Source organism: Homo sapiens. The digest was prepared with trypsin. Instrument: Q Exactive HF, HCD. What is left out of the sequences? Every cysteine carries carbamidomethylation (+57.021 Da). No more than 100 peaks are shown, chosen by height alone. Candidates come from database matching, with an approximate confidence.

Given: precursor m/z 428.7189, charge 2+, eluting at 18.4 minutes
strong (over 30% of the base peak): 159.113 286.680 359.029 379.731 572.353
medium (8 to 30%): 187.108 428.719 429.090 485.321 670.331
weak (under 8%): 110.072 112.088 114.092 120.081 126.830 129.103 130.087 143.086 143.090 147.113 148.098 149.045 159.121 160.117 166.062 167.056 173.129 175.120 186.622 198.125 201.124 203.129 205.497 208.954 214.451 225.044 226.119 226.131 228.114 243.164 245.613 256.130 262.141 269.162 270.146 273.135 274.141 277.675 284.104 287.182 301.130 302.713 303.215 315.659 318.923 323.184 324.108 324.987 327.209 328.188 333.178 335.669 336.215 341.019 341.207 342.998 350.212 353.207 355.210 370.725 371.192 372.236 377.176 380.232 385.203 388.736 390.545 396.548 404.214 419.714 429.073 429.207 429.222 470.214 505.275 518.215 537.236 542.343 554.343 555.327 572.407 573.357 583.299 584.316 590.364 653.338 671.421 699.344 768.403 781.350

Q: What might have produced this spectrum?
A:
1. SVSLS(ph)KR (highly likely, 95%)

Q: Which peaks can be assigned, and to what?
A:
112.09 → imm R-NH3
159.11 → a2
160.12 → a2 M+1
173.13 → int. SL-CO
175.12 → y1
187.11 → b2
201.12 → int. SL
243.16 → y4-H3PO4++
256.13 → b3-H2O
274.14 → b3
286.68 → y5-H3PO4++
287.18 → y5-H3PO4++ M+1
303.22 → y2
335.67 → y5++
336.22 → y6-H3PO4++
372.24 → y3-H3PO4
379.73 → precursor-H3PO4++
380.23 → precursor-H3PO4++ M+1
385.20 → y6++
419.71 → precursor-H2O++
428.72 → precursor++
470.21 → y3
485.32 → y4-H3PO4
572.35 → y5-H3PO4
573.36 → y5-H3PO4 M+1
583.30 → y4
670.33 → y5
671.42 → y6-H3PO4

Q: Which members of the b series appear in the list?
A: b2 and b3.

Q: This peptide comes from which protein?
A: TBC1 domain family member 24 (TBC1D24, Q9ULP9), residues 322 to 328; the same sequence is also encoded elsewhere (other genes: 2).

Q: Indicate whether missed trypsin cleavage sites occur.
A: The count is 1, after K6.

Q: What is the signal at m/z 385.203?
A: That's y6++ at m/z 385.203, in other words the last 6 residues (VSLSKR), charge 2+.